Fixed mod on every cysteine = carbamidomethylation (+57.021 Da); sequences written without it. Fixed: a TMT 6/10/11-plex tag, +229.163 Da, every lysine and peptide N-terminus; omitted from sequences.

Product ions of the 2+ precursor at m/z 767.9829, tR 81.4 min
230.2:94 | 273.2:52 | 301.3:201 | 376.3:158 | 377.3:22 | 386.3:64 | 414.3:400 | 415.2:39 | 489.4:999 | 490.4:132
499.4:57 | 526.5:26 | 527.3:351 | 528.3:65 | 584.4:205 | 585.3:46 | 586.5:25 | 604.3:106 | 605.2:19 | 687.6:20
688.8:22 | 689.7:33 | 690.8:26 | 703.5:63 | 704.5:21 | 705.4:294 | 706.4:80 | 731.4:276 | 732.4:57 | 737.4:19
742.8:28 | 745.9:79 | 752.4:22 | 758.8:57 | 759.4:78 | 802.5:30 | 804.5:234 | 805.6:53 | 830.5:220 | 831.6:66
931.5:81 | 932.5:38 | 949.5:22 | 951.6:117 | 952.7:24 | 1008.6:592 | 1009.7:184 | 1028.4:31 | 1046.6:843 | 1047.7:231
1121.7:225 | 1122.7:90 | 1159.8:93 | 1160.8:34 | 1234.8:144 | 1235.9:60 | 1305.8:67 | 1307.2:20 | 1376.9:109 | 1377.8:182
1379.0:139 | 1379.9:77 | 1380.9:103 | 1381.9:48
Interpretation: ALLGFVTDLK
Conf.: 0.99
Mods: only the fixed ones | Molecular formula: C67[13C]8H125N13[15N]2O18 | Calculated mass: 1533.9536 Da | Error: -1.5 ppm | Intensity explained: 84% | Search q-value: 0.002 | Taxon: Homo sapiens | Precursor neutral mass: 1533.951 Da
Fragment matches: y1 +K = 376.3 | y2 +L = 489.4 | y3 +D = 604.3 | y4 +T = 705.4 | y5 +V = 804.5 | y6 +F = 951.6 | y7 +G = 1008.6 | y8 +L = 1121.7 | y9 +L = 1234.8 | b1 +A = 301.3 | b2 +L = 414.3 | b3 +L = 527.3 | b4 +G = 584.4 | b5 +F = 731.4 | b6 +V = 830.5 | b7 +T = 931.5 | b8 +D = 1046.6 | b9 +L = 1159.8 | y4-18 = 687.6 | a1 = 273.2 | a2 = 386.3 | a3 = 499.4 | a5 = 703.5 | a6 = 802.5 | y1 iso1 = 377.3 | b2 iso1 = 415.2 | y2 iso1 = 490.4 | b3 iso1 = 528.3 | b4 iso1 = 585.3 | y3 iso1 = 605.2 | y4 iso1 = 706.4 | b5 iso1 = 732.4 | y5 iso1 = 805.6 | b6 iso1 = 831.6 | b7 iso1 = 932.5 | y6 iso1 = 952.7 | y7 iso1 = 1009.7 | b8 iso1 = 1047.7 | y8 iso1 = 1122.7 | b9 iso1 = 1160.8 | y9 iso1 = 1235.9

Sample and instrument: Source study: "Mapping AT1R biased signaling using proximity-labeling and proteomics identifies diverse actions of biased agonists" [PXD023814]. Species of origin: Homo sapiens. The sample: material: cells (streptavidin-enriched proximity-labeled proteins); genotype: doxycycline-inducible AT1R-APEX overexpression; extract: biotin-streptavidin enrichment; method: TMT multiplexed labeling, Orbitrap. Protease: trypsin. The fragmentation method was CID. Fragments were measured at unit resolution, so match them within 0.5 m/z.